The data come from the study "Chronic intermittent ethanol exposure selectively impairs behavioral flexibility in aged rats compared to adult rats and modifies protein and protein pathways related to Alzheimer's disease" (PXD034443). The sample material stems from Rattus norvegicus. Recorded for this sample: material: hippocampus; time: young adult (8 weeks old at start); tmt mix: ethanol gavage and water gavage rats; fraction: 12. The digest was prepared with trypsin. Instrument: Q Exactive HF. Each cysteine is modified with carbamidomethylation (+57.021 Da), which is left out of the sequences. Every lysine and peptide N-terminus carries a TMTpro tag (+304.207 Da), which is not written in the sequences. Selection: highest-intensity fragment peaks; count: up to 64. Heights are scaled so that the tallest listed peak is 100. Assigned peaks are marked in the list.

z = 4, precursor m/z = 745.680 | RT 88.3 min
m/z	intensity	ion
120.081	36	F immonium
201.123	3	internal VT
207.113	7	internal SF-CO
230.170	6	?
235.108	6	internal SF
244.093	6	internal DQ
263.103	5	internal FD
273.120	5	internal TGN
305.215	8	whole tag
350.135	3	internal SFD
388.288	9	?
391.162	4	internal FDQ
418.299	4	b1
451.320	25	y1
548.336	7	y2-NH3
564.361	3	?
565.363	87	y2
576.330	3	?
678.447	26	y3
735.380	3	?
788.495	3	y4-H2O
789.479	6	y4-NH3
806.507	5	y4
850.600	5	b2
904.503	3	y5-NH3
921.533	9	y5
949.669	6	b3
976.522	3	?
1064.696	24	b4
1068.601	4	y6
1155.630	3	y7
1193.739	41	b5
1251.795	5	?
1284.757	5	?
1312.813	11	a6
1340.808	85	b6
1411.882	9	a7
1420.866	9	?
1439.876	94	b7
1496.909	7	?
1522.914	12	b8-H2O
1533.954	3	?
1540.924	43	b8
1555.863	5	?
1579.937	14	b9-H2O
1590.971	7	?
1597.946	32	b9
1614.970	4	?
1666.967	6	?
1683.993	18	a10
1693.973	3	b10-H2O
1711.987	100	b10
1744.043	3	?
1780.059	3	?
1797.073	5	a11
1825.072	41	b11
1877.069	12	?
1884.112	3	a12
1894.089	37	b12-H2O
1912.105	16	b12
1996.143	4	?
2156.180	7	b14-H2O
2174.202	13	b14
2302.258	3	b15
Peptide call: IKVDEFVTGNLSFDQINK
Probability correct: 0.99
PTMs: only the fixed ones
Monoisotopic mass: 2978.6899 Da
Bonds covered: 17 of 17
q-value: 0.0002
Neutral mass: 2978.691 Da
Order not shown by the fragments: none